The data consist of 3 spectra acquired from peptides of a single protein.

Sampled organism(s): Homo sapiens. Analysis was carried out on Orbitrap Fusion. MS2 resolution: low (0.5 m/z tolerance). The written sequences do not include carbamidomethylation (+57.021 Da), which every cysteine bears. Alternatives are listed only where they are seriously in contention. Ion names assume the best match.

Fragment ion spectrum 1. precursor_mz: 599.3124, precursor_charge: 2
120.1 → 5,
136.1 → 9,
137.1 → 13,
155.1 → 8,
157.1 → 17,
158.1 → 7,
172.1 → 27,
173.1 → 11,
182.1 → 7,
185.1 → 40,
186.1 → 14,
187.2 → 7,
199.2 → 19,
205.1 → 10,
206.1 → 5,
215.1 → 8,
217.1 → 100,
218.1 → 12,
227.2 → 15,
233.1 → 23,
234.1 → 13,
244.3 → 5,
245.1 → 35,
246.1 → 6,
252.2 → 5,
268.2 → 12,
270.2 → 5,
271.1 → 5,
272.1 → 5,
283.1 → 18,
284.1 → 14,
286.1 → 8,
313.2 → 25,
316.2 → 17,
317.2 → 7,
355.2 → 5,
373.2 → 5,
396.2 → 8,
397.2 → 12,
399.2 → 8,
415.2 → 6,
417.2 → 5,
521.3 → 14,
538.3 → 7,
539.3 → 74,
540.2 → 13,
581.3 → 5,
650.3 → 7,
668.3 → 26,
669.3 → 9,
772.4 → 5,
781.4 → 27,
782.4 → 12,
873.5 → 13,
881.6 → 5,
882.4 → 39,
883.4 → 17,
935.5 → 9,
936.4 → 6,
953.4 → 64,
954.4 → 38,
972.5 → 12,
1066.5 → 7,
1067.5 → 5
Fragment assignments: 185.1 = y1; 313.2 = y2; 539.3 = y4; 668.3 = y5; 781.4 = y6; 882.4 = y7; 953.4 = y8; 1066.5 = y9; 245.1 = b2; 316.2 = b3; 417.2 = b4; 521.3 = y4-H2O; 650.3 = y5-H2O; 935.5 = y8-H2O; 227.2 = b2-H2O; 399.2 = b4-H2O; 217.1 = a2; 540.2 = y4 isotope; 669.3 = y5 isotope; 782.4 = y6 isotope; 883.4 = y7 isotope; 954.4 = y8 isotope; 1067.5 = y9 isotope
Suggested sequence: MLATLEPEQR[+10.0083]
ID confidence: 99%
Other candidates: none in contention

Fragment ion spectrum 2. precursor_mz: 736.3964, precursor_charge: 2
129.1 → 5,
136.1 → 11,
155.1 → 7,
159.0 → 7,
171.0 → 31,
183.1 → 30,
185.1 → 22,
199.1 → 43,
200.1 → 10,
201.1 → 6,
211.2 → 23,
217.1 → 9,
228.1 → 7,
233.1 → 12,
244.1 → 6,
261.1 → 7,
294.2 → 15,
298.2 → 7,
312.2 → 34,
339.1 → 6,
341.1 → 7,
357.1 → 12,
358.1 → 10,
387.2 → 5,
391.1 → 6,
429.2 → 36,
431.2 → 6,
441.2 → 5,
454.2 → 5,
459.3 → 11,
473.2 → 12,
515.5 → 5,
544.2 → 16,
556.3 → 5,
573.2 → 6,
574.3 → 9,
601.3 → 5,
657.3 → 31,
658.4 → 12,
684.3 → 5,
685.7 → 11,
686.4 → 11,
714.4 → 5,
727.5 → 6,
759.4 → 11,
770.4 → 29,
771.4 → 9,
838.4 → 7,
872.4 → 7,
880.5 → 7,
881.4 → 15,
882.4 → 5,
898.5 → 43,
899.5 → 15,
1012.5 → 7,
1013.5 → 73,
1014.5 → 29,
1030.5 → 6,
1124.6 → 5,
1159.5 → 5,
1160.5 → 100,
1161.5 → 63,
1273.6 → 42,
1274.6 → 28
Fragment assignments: 185.1 = y1; 298.2 = y2; 429.2 = y3; 544.2 = y4; 657.3 = y5; 770.4 = y6; 898.5 = y7; 1013.5 = y8; 1160.5 = y9; 1273.6 = y10; 685.7 = y11 2+; 199.1 = b2; 312.2 = b3; 459.3 = b4; 574.3 = b5; 880.5 = y7-H2O; 881.4 = y7-NH3; 294.2 = b3-H2O; 441.2 = b4-H2O; 556.3 = b5-H2O; 684.3 = b6-H2O; 171.0 = a2; 431.2 = a4; 727.5 = parent-H2O 2+; 658.4 = y5 isotope; 771.4 = y6 isotope; 882.4 = y7-NH3 isotope; 899.5 = y7 isotope; 1014.5 = y8 isotope; 1161.5 = y9 isotope; 1274.6 = y10 isotope
Suggested sequence: TPLFDQIIDMLR[+10.0083]
ID confidence: 99%
Other candidates: none in contention

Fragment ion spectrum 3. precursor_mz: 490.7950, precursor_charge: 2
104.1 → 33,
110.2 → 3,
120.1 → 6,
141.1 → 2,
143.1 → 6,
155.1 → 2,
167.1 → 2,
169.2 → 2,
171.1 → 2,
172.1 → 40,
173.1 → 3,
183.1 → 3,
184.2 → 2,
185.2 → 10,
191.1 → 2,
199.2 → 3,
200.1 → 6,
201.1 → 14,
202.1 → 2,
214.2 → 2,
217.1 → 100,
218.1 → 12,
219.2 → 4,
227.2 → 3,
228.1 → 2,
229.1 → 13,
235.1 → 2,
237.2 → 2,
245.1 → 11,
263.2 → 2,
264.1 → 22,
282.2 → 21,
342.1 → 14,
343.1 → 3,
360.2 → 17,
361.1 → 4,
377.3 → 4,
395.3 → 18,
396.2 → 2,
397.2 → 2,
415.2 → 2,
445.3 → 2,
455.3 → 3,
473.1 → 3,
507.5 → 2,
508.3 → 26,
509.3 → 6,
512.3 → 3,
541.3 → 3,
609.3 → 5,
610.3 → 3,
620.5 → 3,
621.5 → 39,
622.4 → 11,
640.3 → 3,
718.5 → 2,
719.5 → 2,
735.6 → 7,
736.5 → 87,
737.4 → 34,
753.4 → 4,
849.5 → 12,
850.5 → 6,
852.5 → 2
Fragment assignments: 185.2 = y1; 282.2 = y2; 395.3 = y3; 508.3 = y4; 621.5 = y5; 736.5 = y6; 849.5 = y7; 245.1 = b2; 360.2 = b3; 473.1 = b4; 167.1 = y1-H2O; 264.1 = y2-H2O; 377.3 = y3-H2O; 718.5 = y6-H2O; 227.2 = b2-H2O; 342.1 = b3-H2O; 455.3 = b4-H2O; 217.1 = a2; 445.3 = a4; 361.1 = b3 isotope; 396.2 = y3 isotope; 509.3 = y4 isotope; 622.4 = y5 isotope; 737.4 = y6 isotope; 850.5 = y7 isotope
Suggested sequence: MIDLIIPR[+10.0083]
ID confidence: 99%
Other candidates: none in contention

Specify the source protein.
Delta-1-pyrroline-5-carboxylate synthase (ALDH18A1, P54886).

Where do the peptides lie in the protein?
MLATLEPEQR (376-385), MIDLIIPR (551-558), TPLFDQIIDMLR (627-638).

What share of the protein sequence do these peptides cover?
Coverage 4% (30/795 residues).